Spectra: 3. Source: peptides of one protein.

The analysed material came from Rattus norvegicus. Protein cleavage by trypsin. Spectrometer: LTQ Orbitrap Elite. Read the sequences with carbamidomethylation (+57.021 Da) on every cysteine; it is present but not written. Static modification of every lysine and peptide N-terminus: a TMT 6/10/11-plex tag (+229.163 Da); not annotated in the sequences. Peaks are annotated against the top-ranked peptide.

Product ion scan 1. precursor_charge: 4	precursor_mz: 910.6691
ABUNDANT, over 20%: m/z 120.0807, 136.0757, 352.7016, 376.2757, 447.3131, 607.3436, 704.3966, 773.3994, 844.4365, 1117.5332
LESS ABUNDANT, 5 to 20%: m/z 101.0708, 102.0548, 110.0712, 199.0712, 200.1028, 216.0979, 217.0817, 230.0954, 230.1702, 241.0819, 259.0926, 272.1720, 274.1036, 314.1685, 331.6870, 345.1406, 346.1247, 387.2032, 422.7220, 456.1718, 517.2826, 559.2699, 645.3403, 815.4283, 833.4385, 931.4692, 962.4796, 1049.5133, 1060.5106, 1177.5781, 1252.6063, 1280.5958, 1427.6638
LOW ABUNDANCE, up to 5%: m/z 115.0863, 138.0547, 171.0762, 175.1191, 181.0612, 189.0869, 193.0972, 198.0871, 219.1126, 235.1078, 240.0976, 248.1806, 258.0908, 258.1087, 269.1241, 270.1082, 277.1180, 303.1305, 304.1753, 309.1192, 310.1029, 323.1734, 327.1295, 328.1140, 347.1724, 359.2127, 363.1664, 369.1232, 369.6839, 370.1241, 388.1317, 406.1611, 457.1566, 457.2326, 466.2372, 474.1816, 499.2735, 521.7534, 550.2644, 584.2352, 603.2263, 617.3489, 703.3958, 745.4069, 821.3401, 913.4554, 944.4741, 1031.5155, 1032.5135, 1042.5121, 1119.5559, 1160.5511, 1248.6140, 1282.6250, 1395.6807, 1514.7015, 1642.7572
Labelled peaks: 376.28 y1; 447.31 y2; 607.34 y3; 304.18 y3(2+); 704.40 y4; 352.70 y4(2+); 833.44 y5; 962.48 y6; 1049.51 y7; 1177.58 y8; 1248.61 y9; 1395.68 y10; 359.21 b1; 517.28 b3; 645.34 b4; 773.40 b5; 844.44 b6; 931.47 b7; 1060.51 b8; 1117.53 b9; 1280.60 b10; 1427.66 b11; 1514.70 b12; 1642.76 b13; 815.43 y5-H2O; 944.47 y6-H2O; 1160.55 y8-NH3; 499.27 b3-H2O; 913.46 b7-H2O; 617.35 a4; 745.41 a5; 1032.51 a8; 1252.61 a10; 189.09 int(SE-CO); 198.09 int(SQ-H2O); 199.07 int(SE-H2O); 200.10 int(QA); 216.10 int(SQ); 217.08 int(SE); 219.11 int(FA); 230.10 int(PC-CO); 235.11 int(FS); 240.10 int(QE-H2O); 241.08 int(EE-H2O); 258.09 int(PC); 258.11 int(QE); 259.09 int(EE); 274.10 int(SEG); 277.12 int(EF); 303.13 int(SQS); 327.13 int(SQE-H2O); 328.11 int(SEE-H2O); 345.14 int(SQE); 346.12 int(SEE); 347.17 int(FAQ); 363.17 int(FSQ); 406.16 int(EEF); 474.18 int(SQEE); 101.07 imm Q; 102.05 imm E; 120.08 imm F; 136.08 imm Y; 230.17 whole tag
Matches:
1) EGTQQASEGYFSQSQEEEFAQSEEPCAK [99%]

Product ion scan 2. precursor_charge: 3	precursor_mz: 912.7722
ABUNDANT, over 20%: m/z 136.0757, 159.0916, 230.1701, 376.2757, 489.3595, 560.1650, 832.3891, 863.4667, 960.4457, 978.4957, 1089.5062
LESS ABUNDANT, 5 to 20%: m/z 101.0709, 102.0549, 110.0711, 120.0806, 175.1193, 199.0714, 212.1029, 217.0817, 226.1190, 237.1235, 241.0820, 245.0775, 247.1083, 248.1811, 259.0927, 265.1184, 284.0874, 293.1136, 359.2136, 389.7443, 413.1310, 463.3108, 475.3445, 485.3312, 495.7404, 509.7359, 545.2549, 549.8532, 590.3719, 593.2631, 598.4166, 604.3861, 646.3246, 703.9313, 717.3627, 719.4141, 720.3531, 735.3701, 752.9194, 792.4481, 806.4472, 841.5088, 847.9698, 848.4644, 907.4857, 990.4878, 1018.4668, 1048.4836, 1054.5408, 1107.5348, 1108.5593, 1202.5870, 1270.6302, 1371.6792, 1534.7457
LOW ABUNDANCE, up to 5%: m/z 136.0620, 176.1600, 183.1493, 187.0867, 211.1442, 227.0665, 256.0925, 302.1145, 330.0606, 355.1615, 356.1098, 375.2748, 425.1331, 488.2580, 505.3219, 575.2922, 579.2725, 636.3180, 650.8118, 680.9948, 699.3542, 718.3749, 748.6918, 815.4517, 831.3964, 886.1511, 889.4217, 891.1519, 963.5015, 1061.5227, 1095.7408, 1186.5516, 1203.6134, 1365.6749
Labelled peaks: 376.28 y1; 489.36 y2; 604.39 y3; 719.41 y4; 806.45 y5; 863.47 y6; 978.50 y7; 1107.53 y8; 359.21 b1; 488.26 b2; 575.29 b3; 646.32 b4; 717.36 b5; 832.39 b6; 1018.47 b7; 1089.51 b8; 1202.59 b9; 699.35 b5-H2O; 199.07 int(ES-H2O); 217.08 int(ES); 227.07 int(ED-H2O); 237.12 int(YT-CO); 245.08 int(ED); 247.11 int(YT-H2O); 265.12 int(YT); 293.11 int(YE); 302.11 int(DW); 102.05 imm E; 136.08 imm Y; 159.09 imm W; 230.17 whole tag
Matches:
1) EESAADWALYTYEDGSDDLK [99%]

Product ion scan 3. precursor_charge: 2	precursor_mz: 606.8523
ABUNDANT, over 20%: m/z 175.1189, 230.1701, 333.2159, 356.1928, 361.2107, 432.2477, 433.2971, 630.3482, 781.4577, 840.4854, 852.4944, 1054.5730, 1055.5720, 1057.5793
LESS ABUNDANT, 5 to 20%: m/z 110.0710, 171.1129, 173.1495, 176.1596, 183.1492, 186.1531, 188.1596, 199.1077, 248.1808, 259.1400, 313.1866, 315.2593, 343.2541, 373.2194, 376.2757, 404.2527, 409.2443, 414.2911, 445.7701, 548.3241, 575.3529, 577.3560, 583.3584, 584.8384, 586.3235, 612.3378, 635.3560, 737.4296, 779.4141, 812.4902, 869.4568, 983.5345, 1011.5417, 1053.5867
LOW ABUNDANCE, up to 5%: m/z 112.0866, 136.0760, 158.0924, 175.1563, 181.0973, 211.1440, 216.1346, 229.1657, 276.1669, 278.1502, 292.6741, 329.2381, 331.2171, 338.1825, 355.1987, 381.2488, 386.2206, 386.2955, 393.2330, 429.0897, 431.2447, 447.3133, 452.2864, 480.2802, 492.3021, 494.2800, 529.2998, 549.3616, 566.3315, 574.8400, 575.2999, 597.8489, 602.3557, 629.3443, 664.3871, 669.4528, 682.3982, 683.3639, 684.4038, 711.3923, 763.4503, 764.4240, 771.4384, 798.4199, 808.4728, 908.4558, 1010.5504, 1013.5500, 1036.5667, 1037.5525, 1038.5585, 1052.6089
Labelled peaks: 175.12 y1; 276.17 y2; 373.22 y3; 583.36 y5; 684.40 y6; 781.46 y7; 852.49 y8; 361.21 b1; 432.25 b2; 529.30 b3; 630.35 b4; 840.49 b6; 158.09 y1-NH3; 259.14 y2-NH3; 356.19 y3-NH3; 566.33 y5-NH3; 763.45 y7-H2O; 764.42 y7-NH3; 612.34 b4-H2O; 333.22 a1; 404.25 a2; 602.36 a4; 812.49 a6; 597.85 precursor-H2O(2+); 409.24 int(PTPI); 112.09 imm R-NH3; 230.17 whole tag
Matches:
1) MAPTPIPTR [99%]

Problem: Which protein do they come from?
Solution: Drebrin (Dbn1, Q07266).

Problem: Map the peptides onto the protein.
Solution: EESAADWALYTYEDGSDDLK (23-42), MAPTPIPTR (374-382), EGTQQASEGYFSQSQEEEFAQSEEPCAK (646-673).

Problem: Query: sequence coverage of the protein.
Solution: Together they cover 57 out of 707 residues (8%).